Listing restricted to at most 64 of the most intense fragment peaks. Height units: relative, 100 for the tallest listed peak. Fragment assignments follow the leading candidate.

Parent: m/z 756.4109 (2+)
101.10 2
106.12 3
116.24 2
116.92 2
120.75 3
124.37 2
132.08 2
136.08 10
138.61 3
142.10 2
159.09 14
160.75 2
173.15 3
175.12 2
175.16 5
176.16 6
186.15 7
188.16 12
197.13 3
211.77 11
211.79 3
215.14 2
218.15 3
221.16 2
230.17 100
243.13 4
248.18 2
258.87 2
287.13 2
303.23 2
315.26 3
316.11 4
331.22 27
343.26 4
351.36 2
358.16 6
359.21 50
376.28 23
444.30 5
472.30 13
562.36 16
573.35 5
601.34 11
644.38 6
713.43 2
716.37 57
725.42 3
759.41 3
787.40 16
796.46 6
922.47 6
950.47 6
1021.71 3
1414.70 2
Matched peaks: y1 +K(+229.16) at 376.28 | y2 +W at 562.36 | y3 +Y at 725.42 | y4 +A at 796.46 | b1 +(+229.16)-E at 359.21 | b2 +L at 472.30 | b3 +E at 601.34 | b4 +D at 716.37 | b5 +A at 787.40 | b6 +Y at 950.47 | a1 at 331.22 | a2 at 444.30 | a3 at 573.35 | a5 at 759.41 | a6 at 922.47 | int(LE-CO) at 215.14 | int(LE) at 243.13 | int(EDA) at 316.11 | int(LED) at 358.16 | immonium Y at 136.08 | immonium W at 159.09 | tag ion at 230.17
Sequences that fit:
1) (+229.16)-ELEDAYWK(+229.16) - 99%
Calculated monoisotopic mass: 1510.8073 Da
Mass error: -0.1 ppm
Intensity explained: 78%
Backbone bonds with an ion: 7 of 7
Source protein: Coiled-coil domain-containing protein 124 (CCDC124, Q96CT7)
Protein's organism: Homo sapiens
Observed mass: 1510.807 Da
Residues the ladder does not order: none

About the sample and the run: The material is from Homo sapiens. The digest was prepared with trypsin. Ion dissociation was performed by HCD.